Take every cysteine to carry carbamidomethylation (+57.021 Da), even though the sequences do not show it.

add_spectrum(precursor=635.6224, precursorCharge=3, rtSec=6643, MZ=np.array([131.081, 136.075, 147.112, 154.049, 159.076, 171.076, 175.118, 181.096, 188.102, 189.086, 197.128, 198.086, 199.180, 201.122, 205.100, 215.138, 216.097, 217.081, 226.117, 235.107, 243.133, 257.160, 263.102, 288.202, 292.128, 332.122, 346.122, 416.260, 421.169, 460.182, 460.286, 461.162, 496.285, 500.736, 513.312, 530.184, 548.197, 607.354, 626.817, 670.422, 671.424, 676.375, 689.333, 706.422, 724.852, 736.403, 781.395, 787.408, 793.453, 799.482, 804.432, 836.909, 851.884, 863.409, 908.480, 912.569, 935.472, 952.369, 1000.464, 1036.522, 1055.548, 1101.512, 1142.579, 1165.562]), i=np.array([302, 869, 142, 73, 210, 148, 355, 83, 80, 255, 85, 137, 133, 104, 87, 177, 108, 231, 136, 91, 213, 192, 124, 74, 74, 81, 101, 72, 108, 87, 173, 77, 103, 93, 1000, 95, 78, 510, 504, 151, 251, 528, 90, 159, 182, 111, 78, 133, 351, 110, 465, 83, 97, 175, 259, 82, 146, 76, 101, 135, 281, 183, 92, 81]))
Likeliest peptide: SAFDSTMETMQYPQIR [99%]
Modifications: none
Calculated monoisotopic mass: 1903.8444 Da
Precursor mass error: +0.5 ppm
Cleavages seen: 11 of 15
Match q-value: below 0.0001
Protein: ATP-citrate synthase (ACLY, A0A671XM43)
Position in protein: 579-594
Organism: Sparus aurata
Order taken from the database: S1-A2, F3-D4, S5-M7
Matched peaks:
131.081 → a2
136.075 → immonium Y
159.076 → b2
171.076 → internal ST-H2O
175.118 → y1
189.086 → internal ST
226.117 → internal PQ
235.107 → internal FD-CO
257.160 → y4²⁺
263.102 → internal FD
288.202 → y2
292.128 → internal QY
416.260 → y3
421.169 → b4
496.285 → y4-NH3
513.312 → y4
676.375 → y5
787.408 → y6-NH3
804.432 → y6
935.472 → y7
952.369 → b9-H2O
1036.522 → y8
1165.562 → y9

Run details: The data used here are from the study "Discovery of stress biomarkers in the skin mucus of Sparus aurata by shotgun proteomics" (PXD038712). The sample derives from Sparus aurata. Digest: trypsin. The spectra were recorded on Q Exactive.